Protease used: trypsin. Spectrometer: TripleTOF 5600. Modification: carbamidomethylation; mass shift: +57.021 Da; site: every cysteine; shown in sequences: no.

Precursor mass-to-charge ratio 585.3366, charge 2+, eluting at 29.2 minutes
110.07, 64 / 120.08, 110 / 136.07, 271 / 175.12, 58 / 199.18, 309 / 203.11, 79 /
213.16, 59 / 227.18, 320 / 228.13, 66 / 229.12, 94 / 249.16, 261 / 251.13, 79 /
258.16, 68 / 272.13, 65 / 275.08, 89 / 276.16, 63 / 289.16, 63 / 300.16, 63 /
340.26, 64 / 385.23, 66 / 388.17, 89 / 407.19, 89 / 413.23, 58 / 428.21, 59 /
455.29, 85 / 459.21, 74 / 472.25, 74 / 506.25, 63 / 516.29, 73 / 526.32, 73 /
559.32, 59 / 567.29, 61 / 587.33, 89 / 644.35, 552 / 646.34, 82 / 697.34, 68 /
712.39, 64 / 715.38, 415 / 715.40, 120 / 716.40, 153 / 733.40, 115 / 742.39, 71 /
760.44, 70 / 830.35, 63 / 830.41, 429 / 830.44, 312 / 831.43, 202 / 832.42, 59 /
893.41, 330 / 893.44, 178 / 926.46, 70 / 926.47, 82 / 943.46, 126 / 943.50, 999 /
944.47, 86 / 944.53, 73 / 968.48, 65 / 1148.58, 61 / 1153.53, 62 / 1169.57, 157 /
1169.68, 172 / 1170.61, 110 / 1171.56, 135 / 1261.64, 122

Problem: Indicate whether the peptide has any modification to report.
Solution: No reportable modification.

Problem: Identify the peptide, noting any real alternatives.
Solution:
- LLLDAGANINR, probability 99%

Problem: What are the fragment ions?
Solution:
175.12,y1
289.16,y2
516.29,y4
587.33,y5
644.35,y6
715.38,y7
830.41,y8
943.50,y9
472.25,y9^2+
227.18,b2
340.26,b3
455.29,b4
526.32,b5
272.13,y2-17
407.19,y8-17^2+
926.47,y9-17
199.18,a2
1169.68,precursor
228.13,int(NI)
229.12,int(LD)
300.16,int(LDA)

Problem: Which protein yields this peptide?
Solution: Ankyrin-3 (MS3_00592, A0A094ZDR6), residues 101 to 111; the same sequence is also encoded elsewhere (other genes: 1).

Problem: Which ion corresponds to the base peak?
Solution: Identity of m/z 943.50: y9 - the last 9 residues (LDAGANINR), charge 1+.

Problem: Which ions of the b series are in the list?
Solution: b2, b3, b4 and b5.